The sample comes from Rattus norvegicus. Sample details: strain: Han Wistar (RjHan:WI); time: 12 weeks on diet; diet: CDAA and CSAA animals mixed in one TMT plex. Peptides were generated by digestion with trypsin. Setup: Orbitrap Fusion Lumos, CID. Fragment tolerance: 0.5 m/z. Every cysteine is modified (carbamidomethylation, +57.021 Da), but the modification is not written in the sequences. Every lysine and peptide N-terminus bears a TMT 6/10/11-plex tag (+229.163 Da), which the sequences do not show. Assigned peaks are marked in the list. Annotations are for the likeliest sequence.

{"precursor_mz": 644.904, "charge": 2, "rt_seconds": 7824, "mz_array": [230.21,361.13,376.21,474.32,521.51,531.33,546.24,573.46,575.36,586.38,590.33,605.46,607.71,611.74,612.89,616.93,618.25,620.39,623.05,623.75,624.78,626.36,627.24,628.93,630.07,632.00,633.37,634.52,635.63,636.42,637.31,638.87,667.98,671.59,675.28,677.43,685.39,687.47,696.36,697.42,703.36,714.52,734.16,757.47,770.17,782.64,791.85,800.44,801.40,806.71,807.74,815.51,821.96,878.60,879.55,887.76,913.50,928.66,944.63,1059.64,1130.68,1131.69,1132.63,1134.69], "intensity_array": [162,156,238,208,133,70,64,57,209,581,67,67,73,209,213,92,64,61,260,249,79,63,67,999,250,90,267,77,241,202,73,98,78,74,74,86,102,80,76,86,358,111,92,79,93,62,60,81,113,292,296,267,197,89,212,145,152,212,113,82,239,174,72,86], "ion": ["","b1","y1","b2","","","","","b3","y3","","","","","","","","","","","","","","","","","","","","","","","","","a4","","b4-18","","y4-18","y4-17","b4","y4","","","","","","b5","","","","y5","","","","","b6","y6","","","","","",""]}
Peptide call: MLTQPLK - 99%
Modified residues: only the fixed ones | Elemental formula: C53[13C]8H107N11[15N]2O14S | Monoisotopic mass: 1287.7990 Da | Intensity explained: 29% | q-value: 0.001 | Precursor neutral mass: 1287.793 Da | Residues whose order the peaks leave open: none